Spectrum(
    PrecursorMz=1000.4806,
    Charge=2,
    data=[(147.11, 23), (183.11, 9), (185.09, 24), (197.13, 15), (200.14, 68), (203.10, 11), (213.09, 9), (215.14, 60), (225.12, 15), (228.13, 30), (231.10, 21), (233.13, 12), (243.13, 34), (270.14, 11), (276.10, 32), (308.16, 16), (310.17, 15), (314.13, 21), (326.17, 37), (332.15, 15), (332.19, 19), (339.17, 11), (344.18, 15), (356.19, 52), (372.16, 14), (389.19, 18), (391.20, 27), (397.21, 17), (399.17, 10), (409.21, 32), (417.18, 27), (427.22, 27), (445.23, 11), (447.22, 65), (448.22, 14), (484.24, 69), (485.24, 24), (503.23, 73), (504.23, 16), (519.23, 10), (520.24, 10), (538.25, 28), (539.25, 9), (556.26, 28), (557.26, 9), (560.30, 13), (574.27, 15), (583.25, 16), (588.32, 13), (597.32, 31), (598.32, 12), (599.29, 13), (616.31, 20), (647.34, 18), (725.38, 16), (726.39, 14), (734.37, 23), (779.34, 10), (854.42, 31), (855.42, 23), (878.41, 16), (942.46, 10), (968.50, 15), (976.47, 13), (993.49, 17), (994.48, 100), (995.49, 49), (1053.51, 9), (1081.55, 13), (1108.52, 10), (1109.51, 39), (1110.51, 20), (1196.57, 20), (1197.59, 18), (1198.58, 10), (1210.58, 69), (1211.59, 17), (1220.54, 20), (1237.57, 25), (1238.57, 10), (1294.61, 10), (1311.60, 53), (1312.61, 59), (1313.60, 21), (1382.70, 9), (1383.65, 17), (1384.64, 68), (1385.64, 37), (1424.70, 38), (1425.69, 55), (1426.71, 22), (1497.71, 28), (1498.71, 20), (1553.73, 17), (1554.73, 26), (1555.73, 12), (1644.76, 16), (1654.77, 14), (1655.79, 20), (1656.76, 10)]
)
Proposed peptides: not identified
Measured neutral mass: 1998.947 Da

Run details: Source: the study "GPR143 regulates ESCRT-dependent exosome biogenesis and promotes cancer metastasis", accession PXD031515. Sample species: Homo sapiens. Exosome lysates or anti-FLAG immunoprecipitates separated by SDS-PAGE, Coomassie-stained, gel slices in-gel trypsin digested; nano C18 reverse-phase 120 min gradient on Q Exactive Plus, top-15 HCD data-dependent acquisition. The fragment scans are low resolution (about ±0.5 m/z).